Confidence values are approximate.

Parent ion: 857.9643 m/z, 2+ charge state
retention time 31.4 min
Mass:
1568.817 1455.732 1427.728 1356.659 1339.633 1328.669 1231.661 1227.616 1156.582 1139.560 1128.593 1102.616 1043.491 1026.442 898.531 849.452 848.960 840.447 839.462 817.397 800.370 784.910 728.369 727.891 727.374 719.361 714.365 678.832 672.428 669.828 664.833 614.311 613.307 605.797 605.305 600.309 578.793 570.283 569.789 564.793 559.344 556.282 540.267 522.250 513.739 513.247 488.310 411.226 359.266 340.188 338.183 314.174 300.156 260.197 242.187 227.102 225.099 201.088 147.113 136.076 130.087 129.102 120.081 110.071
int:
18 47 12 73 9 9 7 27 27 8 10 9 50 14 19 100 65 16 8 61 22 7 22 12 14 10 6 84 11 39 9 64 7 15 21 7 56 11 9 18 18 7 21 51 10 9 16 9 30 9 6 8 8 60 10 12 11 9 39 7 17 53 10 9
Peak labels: 147.113 [y1]; 260.197 [y2]; 359.266 [y3]; 488.310 [y4]; 559.344 [y5]; 672.428 [y6]; 898.531 [y8]; 1102.616 [y10]; 1231.661 [y11]; 613.307 [b5]; 817.397 [b7]; 1043.491 [b9]; 522.250 [b9++]; 1156.582 [b10]; 578.793 [b10++]; 1227.616 [b11]; 614.311 [b11++]; 1356.659 [b12]; 678.832 [b12++]; 1455.732 [b13]; 728.369 [b13++]; 1568.817 [b14]; 784.910 [b14++]; 129.102 [y1-H2O]; 130.087 [y1-NH3]; 242.187 [y2-H2O]; 800.370 [b7-NH3]; 513.247 [b9-H2O++]; 513.739 [b9-NH3++]; 1139.560 [b10-NH3]; 569.789 [b10-H2O++]; 570.283 [b10-NH3++]; 605.305 [b11-H2O++]; 605.797 [b11-NH3++]; 1339.633 [b12-NH3]; 669.828 [b12-H2O++]; 719.361 [b13-H2O++]; 1328.669 [a12]; 1427.728 [a13]; 848.960 [precursor-H2O++]; 849.452 [precursor-NH3++]; 201.088 [int(AE)]; 227.102 [int(PE)]; 300.156 [int(AEV)]; 314.174 [int(EIA)]; 340.188 [int(PEI)]; 411.226 [int(PEIA)]; 540.267 [int(PEIAE)]; 120.081 [imm F]
Putative IDs:
1. QAQREGFPEIAEVLK - 99%
PTMs: none
Molecular formula: C76H123N21O24
Precursor mass error: +5.3 ppm
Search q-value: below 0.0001
From protein: Rubrerythrin (MMP1136, Q6LY55)
Location: 41-55
Measured neutral mass: 1713.914 Da
Residues the ladder does not order: Q1-R4, G6-F7, P8-E9

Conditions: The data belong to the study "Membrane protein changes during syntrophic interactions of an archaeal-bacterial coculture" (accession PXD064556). Organisms in this study: Nitratidesulfovibrio vulgaris str. Hildenborough and Methanococcus maripaludis S2. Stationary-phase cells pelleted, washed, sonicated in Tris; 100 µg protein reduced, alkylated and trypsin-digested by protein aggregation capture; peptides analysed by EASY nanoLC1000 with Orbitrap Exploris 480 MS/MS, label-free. Recorded for this sample: treatment: monoculture; material: whole cells; medium: CCMA medium, anaerobic, 37 °C; time: stationary phase. Enzymatic digestion was performed using trypsin. Instrument = Orbitrap Exploris 480; fragmentation = HCD.